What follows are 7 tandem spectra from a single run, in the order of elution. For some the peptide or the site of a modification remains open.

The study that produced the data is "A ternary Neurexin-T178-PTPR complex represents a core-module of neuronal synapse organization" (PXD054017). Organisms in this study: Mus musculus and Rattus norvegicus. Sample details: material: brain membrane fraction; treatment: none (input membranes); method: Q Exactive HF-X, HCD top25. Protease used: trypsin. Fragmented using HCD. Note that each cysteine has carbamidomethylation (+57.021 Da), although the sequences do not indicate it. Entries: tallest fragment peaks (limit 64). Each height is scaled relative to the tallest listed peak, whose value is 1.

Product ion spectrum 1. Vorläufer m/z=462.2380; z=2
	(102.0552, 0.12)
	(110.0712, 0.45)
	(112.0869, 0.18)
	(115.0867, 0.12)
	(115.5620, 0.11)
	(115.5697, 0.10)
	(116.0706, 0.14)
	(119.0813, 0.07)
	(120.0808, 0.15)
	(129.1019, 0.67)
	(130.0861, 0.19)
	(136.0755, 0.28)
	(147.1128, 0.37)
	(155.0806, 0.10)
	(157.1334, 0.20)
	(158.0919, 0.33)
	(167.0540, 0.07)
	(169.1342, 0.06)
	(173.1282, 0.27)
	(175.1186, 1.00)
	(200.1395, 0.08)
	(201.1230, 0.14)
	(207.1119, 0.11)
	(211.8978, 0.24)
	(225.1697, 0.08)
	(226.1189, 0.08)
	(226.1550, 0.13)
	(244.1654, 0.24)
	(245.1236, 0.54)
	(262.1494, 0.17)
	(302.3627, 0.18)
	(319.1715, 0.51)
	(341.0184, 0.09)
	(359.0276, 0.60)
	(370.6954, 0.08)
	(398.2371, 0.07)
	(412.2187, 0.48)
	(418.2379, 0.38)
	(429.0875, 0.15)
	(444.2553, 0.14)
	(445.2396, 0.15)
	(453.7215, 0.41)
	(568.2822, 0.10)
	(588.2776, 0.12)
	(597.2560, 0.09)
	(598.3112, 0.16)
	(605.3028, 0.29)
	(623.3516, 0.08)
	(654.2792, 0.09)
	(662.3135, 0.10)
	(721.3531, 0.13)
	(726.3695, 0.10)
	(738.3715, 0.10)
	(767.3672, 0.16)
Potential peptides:
1. RLGYDGSR	good
PTMs: none
Mass error: -0.7 ppm
Matched intensity: 37%
Peak labels: y1 = 175.12, y2 = 262.15, y3 = 319.17, y5 = 597.26, y6 = 654.28, y7 = 767.37, b5 = 605.30, b6 = 662.31, y1-NH3 = 158.09, y2-NH3 = 245.12, b5-NH3 = 588.28, prec-NH3++ = 453.72, immonium R-NH3 = 112.09, immonium Y = 136.08

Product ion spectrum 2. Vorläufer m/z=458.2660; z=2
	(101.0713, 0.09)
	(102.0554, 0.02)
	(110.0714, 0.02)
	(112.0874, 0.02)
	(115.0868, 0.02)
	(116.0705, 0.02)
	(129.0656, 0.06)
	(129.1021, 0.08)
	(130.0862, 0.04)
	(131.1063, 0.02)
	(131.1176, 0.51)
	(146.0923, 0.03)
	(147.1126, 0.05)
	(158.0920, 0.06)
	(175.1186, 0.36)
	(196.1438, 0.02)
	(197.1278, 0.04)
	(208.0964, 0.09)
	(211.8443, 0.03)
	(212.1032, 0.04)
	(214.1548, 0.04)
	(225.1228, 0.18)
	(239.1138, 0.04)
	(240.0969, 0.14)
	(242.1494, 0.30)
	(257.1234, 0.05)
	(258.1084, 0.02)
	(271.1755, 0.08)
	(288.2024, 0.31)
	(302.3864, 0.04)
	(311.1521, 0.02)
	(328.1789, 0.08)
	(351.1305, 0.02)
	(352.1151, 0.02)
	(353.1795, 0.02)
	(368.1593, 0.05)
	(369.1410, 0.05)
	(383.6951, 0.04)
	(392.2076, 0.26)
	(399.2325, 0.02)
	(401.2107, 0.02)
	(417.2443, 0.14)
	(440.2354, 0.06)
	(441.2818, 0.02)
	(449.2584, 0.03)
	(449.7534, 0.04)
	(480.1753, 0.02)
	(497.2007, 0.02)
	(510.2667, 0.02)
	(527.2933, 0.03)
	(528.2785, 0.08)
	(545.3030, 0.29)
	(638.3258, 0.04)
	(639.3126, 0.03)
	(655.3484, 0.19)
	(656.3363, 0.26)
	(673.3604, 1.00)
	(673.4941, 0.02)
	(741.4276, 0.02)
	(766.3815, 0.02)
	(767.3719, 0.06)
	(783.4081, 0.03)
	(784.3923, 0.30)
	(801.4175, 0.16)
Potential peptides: none found

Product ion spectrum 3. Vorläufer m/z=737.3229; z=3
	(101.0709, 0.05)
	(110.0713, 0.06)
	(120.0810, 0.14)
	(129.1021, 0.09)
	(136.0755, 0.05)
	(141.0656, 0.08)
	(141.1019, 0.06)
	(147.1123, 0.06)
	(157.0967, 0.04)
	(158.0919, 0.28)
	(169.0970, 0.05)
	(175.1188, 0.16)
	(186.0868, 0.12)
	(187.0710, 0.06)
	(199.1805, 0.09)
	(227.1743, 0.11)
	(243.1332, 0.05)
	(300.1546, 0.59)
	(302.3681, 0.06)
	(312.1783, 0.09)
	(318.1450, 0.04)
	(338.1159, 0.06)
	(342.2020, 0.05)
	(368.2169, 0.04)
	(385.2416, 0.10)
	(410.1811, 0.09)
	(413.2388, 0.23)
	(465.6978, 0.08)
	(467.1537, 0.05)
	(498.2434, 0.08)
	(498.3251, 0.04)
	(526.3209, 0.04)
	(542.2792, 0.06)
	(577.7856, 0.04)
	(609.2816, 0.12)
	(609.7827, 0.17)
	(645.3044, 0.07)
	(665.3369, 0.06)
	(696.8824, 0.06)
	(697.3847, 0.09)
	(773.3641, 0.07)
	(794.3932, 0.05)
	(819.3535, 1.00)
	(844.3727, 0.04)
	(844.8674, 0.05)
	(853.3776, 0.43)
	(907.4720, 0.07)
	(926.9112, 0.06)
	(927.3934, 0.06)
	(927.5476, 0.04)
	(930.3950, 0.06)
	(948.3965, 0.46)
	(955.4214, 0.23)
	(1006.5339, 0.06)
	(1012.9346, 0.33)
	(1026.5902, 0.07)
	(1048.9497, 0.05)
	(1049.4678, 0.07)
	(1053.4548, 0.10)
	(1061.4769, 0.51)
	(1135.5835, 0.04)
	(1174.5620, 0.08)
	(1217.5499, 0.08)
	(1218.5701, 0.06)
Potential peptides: unidentified

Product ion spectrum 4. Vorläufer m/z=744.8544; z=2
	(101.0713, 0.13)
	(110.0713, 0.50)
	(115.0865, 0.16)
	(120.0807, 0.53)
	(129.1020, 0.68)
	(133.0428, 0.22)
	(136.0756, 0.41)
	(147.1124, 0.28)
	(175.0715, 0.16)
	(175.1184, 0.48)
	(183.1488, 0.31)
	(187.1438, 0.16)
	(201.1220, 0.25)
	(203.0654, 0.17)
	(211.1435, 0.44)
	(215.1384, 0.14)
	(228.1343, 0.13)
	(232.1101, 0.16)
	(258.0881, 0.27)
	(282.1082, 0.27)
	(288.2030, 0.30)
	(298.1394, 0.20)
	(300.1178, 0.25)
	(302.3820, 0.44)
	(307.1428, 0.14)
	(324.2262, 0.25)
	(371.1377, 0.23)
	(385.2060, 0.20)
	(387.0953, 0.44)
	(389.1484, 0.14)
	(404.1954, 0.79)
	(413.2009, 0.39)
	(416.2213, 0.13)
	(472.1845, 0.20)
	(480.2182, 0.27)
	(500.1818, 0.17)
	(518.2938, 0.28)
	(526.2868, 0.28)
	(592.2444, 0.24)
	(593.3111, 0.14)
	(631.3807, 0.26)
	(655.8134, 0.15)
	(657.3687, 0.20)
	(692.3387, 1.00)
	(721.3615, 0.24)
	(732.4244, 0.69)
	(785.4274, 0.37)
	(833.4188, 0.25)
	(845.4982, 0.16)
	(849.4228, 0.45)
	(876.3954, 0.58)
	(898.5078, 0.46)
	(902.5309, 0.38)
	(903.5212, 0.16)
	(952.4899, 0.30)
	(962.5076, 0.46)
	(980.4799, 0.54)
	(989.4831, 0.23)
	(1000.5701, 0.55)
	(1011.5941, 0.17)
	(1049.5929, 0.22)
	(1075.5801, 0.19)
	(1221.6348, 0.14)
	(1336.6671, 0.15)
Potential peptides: no peptide assigned
Part of the spectrum fits: DSPLLLQQISAM(ox)R (2+, m/z 744.40): y1 = 175.12, b2 = 203.07, b3 = 300.12, b4 = 413.20, y4 = 480.22, b5 = 526.29, y5 = 593.31, y6 = 721.36, y7 = 849.42, y8 = 962.51, y9 = 1075.58

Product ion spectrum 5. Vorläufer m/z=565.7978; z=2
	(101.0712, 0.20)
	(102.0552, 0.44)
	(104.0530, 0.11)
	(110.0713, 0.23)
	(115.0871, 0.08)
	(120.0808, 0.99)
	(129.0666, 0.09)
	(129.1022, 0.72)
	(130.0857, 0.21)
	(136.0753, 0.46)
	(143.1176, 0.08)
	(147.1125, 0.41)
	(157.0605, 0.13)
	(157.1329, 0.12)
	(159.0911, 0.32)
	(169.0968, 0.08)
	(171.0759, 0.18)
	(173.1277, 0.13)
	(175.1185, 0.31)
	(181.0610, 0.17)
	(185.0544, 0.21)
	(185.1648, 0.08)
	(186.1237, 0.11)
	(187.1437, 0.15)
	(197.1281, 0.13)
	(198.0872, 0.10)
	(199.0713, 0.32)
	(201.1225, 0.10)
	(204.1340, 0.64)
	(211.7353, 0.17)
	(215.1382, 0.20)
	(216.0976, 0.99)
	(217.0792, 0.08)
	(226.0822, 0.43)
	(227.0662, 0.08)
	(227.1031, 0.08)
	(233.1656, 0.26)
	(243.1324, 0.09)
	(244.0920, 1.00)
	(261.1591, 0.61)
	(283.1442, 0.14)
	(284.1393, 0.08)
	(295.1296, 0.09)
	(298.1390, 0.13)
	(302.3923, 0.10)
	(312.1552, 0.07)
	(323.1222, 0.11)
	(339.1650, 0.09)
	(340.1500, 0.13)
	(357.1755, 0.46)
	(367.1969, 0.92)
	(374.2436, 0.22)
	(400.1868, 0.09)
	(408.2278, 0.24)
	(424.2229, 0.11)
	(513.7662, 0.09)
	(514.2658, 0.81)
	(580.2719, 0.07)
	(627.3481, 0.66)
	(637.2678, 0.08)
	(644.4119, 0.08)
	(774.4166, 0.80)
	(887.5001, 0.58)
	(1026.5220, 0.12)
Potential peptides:
1. NELFLFYGK	firm
PTMs: none
Mass error: +0.2 ppm
Matched intensity: 72%
Peak labels: y1 = 147.11, y2 = 204.13, y3 = 367.20, y4 = 514.27, y5 = 627.35, y6 = 774.42, y7 = 887.50, b2 = 244.09, b3 = 357.18, y1-H2O = 129.10, y1-NH3 = 130.09, y2-H2O = 186.12, b2-H2O = 226.08, b2-NH3 = 227.07, b3-H2O = 339.17, b3-NH3 = 340.15, a2 = 216.10, int EL-CO = 215.14, int LF-CO = 233.17, int EL = 243.13, int LF = 261.16, int LFL = 374.24, int FLF = 408.23, int LFY = 424.22, immonium E = 102.06, immonium F = 120.08, immonium Y = 136.08

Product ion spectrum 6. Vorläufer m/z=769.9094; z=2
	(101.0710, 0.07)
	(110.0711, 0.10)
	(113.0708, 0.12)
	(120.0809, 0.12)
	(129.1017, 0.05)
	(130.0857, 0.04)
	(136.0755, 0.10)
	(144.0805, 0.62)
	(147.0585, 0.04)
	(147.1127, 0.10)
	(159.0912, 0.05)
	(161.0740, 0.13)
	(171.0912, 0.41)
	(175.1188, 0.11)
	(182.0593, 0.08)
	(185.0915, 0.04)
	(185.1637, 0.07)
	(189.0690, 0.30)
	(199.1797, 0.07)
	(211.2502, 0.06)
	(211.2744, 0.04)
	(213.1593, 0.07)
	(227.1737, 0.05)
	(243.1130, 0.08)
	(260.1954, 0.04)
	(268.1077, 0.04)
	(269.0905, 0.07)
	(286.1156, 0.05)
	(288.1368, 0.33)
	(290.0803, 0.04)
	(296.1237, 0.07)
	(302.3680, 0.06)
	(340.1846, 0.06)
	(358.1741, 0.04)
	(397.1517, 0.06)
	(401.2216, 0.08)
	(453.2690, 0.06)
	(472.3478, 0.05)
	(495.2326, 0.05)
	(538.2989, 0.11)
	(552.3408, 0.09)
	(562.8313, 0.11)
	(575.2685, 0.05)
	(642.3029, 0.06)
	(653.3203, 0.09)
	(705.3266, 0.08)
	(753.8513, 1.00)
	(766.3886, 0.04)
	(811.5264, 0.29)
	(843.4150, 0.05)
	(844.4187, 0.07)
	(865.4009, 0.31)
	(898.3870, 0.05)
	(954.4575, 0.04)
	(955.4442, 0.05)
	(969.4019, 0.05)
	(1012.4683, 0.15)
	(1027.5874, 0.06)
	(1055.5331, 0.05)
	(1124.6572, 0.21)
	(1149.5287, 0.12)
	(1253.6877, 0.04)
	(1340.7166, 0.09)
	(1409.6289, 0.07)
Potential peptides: not identified

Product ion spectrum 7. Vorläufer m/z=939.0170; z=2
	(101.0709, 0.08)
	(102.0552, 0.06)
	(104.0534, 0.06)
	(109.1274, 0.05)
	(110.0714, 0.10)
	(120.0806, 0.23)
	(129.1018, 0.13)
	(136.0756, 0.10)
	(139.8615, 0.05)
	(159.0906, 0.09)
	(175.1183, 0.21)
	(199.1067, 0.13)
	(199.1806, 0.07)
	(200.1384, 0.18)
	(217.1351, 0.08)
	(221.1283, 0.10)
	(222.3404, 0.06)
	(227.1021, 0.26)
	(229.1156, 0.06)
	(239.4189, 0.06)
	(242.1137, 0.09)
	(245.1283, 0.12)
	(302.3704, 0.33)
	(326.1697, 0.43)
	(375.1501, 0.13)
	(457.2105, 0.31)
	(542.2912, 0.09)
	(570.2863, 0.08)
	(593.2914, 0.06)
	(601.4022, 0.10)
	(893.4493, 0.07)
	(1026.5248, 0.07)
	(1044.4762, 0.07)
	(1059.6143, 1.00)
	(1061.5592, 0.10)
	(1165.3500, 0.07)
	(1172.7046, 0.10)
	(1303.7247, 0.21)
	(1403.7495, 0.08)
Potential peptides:
1. TFPEVMIPVFDILLSR	good
PTMs: none
Mass error: +1.4 ppm
Matched intensity: 61%
Peak labels: y1 = 175.12, y5 = 601.40, y9 = 1059.61, y10 = 1172.70, y11 = 1303.72, y2-NH3 = 245.13, b4-H2O = 457.21, a2 = 221.13, int PE-CO = 199.11, int PE = 227.10, int EV = 229.12, int PEV = 326.17, int PEVMI = 570.29, immonium E = 102.06, immonium M = 104.05, immonium F = 120.08